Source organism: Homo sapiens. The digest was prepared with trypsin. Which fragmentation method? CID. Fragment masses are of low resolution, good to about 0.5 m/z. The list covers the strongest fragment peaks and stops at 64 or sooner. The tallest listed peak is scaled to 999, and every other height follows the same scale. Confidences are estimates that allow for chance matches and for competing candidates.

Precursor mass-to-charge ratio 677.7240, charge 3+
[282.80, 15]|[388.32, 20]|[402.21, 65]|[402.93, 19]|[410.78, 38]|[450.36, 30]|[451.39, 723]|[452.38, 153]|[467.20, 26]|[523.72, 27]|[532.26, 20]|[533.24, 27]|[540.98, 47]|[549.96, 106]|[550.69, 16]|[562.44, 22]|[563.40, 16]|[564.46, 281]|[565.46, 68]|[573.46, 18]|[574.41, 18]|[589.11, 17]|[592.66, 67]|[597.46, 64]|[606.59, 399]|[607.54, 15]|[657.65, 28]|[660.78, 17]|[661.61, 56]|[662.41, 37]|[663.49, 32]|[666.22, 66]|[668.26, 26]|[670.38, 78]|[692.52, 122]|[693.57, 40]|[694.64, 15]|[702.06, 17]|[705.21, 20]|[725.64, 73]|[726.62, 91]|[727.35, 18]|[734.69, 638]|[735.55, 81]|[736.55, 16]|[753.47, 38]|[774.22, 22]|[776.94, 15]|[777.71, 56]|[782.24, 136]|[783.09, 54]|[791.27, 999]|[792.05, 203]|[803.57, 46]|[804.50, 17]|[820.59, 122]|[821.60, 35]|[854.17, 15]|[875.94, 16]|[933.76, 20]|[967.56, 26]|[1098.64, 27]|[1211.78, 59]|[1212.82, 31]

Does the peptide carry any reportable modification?
Yes, the peptide is modified: a TMTpro tag on K2 and a TMTpro tag on K11.

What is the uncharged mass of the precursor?
From (m/z − 1.00728) × 3 we get 2030.150 Da.

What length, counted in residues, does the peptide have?
Residue count: 11.

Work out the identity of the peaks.
y1 +K(+304.21) 451.39, y2 +I 564.46, y3 +Q 692.52, y4 +Q 820.59, b2 +EK(+304.21) 562.44, b5 +FEE 967.56, b6 +M 1098.64, b6^2+ 549.96, b7 +I 1211.78, b7^2+ 606.59, b8^2+ +Q 670.38, b9^2+ +Q 734.69, b10^2+ +I 791.27, y4-NH3 803.57, y9-H2O^2+ 726.62, b6-H2O^2+ 540.98, b10-H2O^2+ 782.24, y1 isotope 452.38, y2 isotope 565.46, y3 isotope 693.57, y4-NH3 isotope 804.50, y4 isotope 821.60, b7 isotope 1212.82

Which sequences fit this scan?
{"EK(+304.21)FEEMIQQIK(+304.21)": 0.99}

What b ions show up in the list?
b2, b5, b6, b7, b8, b9 and b10.

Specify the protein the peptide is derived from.
T-complex protein 1 subunit epsilon (CCT5, P48643), residues 283 to 293.

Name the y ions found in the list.
y1, y2, y3 and y4.

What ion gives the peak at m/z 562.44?
The ion b2 accounts for m/z 562.44: the first 2 residues (EK), charge 1+.